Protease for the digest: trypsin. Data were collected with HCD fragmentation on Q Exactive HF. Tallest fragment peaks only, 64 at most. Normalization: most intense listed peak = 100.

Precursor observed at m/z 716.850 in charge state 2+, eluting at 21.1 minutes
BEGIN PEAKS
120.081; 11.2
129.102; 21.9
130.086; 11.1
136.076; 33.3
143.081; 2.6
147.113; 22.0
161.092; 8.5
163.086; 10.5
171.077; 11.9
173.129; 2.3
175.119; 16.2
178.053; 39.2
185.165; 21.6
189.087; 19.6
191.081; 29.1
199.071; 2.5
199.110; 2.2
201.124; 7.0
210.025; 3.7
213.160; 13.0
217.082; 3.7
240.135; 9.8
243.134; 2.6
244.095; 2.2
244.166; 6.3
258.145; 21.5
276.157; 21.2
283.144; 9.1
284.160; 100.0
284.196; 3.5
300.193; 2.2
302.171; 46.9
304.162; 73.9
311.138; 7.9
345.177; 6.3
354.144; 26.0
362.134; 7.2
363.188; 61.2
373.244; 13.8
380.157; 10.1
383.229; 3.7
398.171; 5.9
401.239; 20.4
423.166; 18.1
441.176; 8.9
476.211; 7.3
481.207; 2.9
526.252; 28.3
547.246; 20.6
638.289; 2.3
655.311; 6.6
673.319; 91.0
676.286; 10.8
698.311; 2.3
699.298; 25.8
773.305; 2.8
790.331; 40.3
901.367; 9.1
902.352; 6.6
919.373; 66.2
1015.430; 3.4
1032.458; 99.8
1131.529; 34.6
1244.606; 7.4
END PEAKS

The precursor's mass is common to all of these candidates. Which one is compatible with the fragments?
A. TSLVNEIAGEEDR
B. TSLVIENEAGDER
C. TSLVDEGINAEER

B
Tally of matched b and y ions: 8 for A, 13 for B and 8 for C.

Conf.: 99%
Annotated peaks: 175.119 y1 | 304.162 y2 | 476.211 y4 | 547.246 y5 | 676.286 y6 | 790.331 y7 | 919.373 y8 | 1032.458 y9 | 1131.529 y10 | 1244.606 y11 | 189.087 b2 | 302.171 b3 | 401.239 b4 | 773.305 y7-NH3 | 901.367 y8-H2O | 902.352 y8-NH3 | 1015.430 y9-NH3 | 171.077 b2-H2O | 284.160 b3-H2O | 383.229 b4-H2O | 161.092 a2 | 373.244 a4 | 173.129 internal-SL-CO | 185.165 internal-LV-CO | 201.124 internal-SL | 213.160 internal-LV | 243.134 internal-IE | 244.095 internal-EN | 300.193 internal-SLV